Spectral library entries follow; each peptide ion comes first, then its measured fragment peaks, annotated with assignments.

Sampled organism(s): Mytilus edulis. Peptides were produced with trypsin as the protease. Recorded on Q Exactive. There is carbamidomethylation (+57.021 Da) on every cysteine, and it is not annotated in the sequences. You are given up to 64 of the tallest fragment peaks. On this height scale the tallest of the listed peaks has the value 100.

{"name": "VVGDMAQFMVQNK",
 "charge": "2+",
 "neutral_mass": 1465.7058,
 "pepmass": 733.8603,
 "productMz": [1268.577, 1207.535, 1096.520, 1065.500, 1053.466, 982.420, 965.488, 894.438, 881.362, 877.415, 867.409, 837.896, 766.391, 643.336, 619.318, 515.295, 488.283, 478.207, 457.240, 389.212, 385.250, 375.132, 372.189, 371.198, 360.189, 327.166, 304.095, 303.212, 300.155, 276.132, 272.123, 261.156, 258.147, 246.125, 244.090, 235.119, 233.164, 231.113, 229.118, 228.134, 227.102, 226.117, 213.087, 201.122, 200.102, 199.144, 187.107, 185.165, 183.149, 183.112, 175.119, 173.128, 171.149, 159.091, 155.081, 147.112, 136.075, 130.086, 129.102, 120.081, 110.071, 104.053, 102.055, 101.071],
 "abundance": [41, 14, 15, 5, 6, 7, 25, 16, 6, 14, 5, 7, 39, 5, 19, 8, 28, 7, 6, 15, 6, 12, 28, 21, 13, 6, 13, 34, 15, 6, 23, 30, 6, 19, 6, 7, 13, 6, 8, 5, 14, 8, 5, 13, 6, 36, 5, 6, 7, 5, 27, 13, 100, 6, 5, 22, 52, 18, 52, 66, 20, 16, 7, 14],
 "assignment": ["y11", "", "y9", "", "", "", "y8", "y7", "", "y7-NH3", "", "", "y6", "", "y5", "", "y4", "", "", "y3", "", "int(GDMA)", "y3-NH3", "b4", "", "", "int(GDM)", "", "", "int(QF)", "int(VGD)", "y2", "", "", "", "", "", "", "", "int(VQ)", "", "", "", "", "int(AQ)", "b2", "", "", "", "", "", "", "a2", "", "", "y1", "", "y1-NH3", "y1-H2O", "immonium F", "", "immonium M", "", "immonium Q"]}
Confidence: 99%